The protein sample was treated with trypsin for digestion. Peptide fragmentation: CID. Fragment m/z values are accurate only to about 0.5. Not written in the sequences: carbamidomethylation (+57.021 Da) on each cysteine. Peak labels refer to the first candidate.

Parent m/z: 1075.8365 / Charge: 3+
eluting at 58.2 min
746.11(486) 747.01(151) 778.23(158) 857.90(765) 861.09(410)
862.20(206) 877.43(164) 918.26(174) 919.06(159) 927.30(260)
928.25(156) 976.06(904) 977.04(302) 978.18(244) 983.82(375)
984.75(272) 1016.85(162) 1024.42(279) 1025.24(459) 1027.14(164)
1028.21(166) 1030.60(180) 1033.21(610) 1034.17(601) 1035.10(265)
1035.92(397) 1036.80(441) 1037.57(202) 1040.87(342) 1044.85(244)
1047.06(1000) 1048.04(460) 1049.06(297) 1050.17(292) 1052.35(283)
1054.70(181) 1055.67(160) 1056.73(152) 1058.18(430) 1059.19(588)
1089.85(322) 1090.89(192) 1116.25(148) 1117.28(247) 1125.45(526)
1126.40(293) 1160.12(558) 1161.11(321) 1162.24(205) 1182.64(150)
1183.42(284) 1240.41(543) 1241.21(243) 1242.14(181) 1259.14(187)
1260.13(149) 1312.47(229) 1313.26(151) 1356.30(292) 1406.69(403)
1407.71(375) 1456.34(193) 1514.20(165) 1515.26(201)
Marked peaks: y7 746.11; y8 +D 861.09; y9 +D 976.06; y10 +A 1047.06; y11 +L 1160.12; y12 +V 1259.14; y24²⁺ 1312.47; y25²⁺ +S 1356.30; y26²⁺ +T 1406.69; y27²⁺ +V 1456.34; b17²⁺ 927.30; b18²⁺ +L 983.82; b19²⁺ +V 1033.21; b20²⁺ +L 1089.85; b21²⁺ +A 1125.45; b23²⁺ +DD 1240.41; b17-H2O²⁺ 918.26; b19-H2O²⁺ 1024.42; a10 1028.21; y7 M+1 747.01; y8 M+1 862.20; y9 M+1 977.04; y10 M+1 1048.04; y11 M+1 1161.11; y12 M+1 1260.13
Proposed sequence: NEAVTSPNQDGHINNYVLVLADDPDSDNAK [90%]
Modifications: none
Calculated monoisotopic mass: 3224.4858 Da
Intensity explained: 47%
Bonds covered: 11 of 29
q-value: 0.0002
Observed mass: 3224.488 Da